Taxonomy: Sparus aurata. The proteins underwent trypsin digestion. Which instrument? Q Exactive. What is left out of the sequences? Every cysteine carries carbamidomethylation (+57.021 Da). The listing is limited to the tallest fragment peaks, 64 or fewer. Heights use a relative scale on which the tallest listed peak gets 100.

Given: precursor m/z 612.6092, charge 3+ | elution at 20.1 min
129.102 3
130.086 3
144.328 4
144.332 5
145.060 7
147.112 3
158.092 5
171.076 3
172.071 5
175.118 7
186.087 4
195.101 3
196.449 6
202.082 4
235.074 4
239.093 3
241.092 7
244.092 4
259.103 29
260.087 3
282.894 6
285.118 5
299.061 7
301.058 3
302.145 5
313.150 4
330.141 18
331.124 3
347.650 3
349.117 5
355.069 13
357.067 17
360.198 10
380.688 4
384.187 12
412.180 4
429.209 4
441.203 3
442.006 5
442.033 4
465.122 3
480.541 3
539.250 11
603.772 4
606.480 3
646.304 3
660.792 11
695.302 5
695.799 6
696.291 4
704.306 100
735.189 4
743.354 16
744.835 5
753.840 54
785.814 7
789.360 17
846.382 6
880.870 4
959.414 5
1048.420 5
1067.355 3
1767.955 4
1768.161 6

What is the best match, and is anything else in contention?
SGNAVSNETSEERDNAR [near certain]

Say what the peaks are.
175.12 is y1; 360.20 is y3; 380.69 is y6(2+); 539.25 is y9(2+); 603.77 is y10(2+); 660.79 is y11(2+); 704.31 is y12(2+); 753.84 is y13(2+); 789.36 is y14(2+); 846.38 is y15(2+); 145.06 is b2; 259.10 is b3; 330.14 is b4; 429.21 is b5; 158.09 is y1-NH3; 959.41 is y8-NH3; 695.30 is y12-H2O(2+); 695.80 is y12-NH3(2+); 744.84 is y13-H2O(2+); 241.09 is b3-H2O; 412.18 is b5-NH3; 302.15 is a4; 172.07 is GN internal; 186.09 is NA internal; 202.08 is SN internal; 244.09 is NE internal; 331.12 is SNE internal

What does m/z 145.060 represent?
What appears at m/z 145.060 is b2, namely the first 2 residues (SG), charge 1+.

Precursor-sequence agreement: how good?
theoretical_mz=612.6087; error=+0.9 ppm.